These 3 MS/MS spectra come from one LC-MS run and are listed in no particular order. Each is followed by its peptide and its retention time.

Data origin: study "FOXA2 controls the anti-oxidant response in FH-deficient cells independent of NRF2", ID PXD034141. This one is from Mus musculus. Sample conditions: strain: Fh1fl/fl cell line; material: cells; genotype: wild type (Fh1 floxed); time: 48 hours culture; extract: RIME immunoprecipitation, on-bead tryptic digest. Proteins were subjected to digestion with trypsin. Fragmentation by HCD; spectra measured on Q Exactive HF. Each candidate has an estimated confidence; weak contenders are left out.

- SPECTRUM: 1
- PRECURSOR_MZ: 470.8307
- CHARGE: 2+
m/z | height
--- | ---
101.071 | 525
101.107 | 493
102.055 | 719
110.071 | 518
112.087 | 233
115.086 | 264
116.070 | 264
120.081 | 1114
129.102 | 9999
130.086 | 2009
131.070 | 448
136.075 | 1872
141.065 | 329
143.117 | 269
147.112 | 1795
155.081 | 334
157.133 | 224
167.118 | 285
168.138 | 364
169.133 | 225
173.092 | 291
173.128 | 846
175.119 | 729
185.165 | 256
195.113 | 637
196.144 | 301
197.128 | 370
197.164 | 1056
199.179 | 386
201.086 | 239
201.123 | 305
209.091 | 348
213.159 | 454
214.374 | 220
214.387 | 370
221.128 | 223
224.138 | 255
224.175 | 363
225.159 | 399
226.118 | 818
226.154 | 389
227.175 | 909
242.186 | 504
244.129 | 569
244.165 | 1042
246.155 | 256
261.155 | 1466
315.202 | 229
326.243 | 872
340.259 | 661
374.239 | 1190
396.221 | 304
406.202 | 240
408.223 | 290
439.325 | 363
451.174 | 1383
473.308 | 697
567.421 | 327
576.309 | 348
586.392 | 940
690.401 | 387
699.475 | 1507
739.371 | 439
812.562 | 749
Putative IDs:
- KLILVLNK: near certain
Peak identities:
mz,ion
147.112,y1 +K
261.155,y2 +N
374.239,y3 +L
473.308,y4 +V
586.392,y5 +L
699.475,y6 +I
812.562,y7 +L
242.186,b2 +KL
567.421,b5 +ILV
129.102,y1-H2O
130.086,y1-NH3
244.129,y2-NH3
224.175,b2-H2O
225.159,b2-NH3
101.107,a1
326.243,ILV internal
340.259,LIL internal
439.325,LILV internal
Recorded at 39.7 min

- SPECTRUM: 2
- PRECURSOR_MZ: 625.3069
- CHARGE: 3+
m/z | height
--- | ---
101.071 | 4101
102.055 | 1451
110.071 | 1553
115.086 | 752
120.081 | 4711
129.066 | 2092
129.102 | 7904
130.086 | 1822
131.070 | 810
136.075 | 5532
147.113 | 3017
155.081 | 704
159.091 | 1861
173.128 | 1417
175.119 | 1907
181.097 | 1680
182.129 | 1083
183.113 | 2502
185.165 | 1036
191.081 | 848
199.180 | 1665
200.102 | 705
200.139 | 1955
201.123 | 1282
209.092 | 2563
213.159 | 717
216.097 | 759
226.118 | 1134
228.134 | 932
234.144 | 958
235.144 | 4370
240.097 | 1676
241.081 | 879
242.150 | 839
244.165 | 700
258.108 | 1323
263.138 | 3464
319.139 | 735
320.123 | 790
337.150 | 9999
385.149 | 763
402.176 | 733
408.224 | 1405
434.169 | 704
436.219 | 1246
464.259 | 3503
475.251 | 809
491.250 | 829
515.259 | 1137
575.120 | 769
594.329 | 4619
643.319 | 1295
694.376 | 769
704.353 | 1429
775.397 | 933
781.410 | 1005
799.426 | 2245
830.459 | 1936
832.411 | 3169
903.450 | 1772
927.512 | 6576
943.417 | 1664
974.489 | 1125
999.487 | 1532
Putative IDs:
- QSWLQEQAAGATQQAEK: near certain
Peak identities:
mz,ion
147.113,y1 +K
475.251,y4 +QAE
704.353,y6 +TQ
775.397,y7 +A
832.411,y8 +G
903.450,y9 +A
974.489,y10 +A
216.097,b2 +QS
402.176,b3 +W
515.259,b4 +L
643.319,b5 +Q
129.102,y1-H2O
130.086,y1-NH3
385.149,b3-NH3
101.071,a1
102.055,Imm-E
159.091,Imm-W
Recorded at 49.5 min

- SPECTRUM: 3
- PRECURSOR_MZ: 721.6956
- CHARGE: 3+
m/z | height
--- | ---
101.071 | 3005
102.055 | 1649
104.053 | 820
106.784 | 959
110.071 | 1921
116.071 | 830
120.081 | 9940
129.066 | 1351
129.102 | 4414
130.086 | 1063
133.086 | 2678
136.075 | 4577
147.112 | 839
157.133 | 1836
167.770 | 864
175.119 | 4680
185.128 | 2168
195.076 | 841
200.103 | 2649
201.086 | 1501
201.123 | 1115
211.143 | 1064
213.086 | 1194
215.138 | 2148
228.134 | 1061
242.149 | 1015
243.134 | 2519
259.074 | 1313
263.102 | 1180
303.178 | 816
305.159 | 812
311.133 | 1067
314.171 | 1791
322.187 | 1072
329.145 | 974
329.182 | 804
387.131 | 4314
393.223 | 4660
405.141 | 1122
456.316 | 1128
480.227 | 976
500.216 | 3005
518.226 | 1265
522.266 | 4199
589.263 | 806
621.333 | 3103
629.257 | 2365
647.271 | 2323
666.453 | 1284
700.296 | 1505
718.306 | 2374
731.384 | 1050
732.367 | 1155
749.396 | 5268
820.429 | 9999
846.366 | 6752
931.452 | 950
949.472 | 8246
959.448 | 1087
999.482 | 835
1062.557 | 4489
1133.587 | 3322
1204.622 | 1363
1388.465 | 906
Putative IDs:
- EM[+15.9949]QLEAQIAALEAQVEAFR: near certain
Peak identities:
mz,ion
175.119,y1 +R
322.187,y2 +F
393.223,y3 +A
522.266,y4 +E
621.333,y5 +V
749.396,y6 +Q
820.429,y7 +A
949.472,y8 +E
1062.557,y9 +L
1133.587,y10 +A
1204.622,y11 +A
405.141,b3 +EM[+15.9949]Q
518.226,b4 +L
647.271,b5 +E
718.306,b6 +A
846.366,b7 +Q
959.448,b8 +I
305.159,y2-NH3
731.384,y6-H2O
732.367,y6-NH3
213.086,b2-CH4SO
259.074,b2-H2O
387.131,b3-H2O
500.216,b4-H2O
629.257,b5-H2O
700.296,b6-H2O
102.055,a1
931.452,a8
157.133,IA-CO internal
185.128,IA internal
200.103,AQ internal
201.086,EA internal
215.138,LE-CO internal
228.134,QV internal
242.149,QL internal
243.134,LE internal
311.133,EAQ-H2O internal
314.171,LEA internal
329.145,EAQ internal
101.071,Imm-Q
104.053,Imm-M
120.081,Imm-F
Recorded at 89.3 min